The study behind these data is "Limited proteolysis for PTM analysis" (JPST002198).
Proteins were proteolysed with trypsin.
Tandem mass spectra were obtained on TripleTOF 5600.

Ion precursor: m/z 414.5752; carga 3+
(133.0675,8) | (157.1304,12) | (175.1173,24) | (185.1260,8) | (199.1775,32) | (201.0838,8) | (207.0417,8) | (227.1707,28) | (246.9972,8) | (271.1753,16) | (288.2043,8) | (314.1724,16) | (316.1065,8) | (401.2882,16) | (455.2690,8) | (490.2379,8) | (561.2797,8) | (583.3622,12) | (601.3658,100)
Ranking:
- VLIAEDEALIR, probability 0.75
- AILAAAGIAEDVK, probability 0.15
Precursor neutral mass: 1240.704 Da
Peak identities (top candidate):
- y5+, 601.37
- y1+, 175.12
- y2-NH3+, 271.18
- int(IAE), 314.17
- y3+, 401.29
- y5-H2O+, 583.36
- y2+, 288.20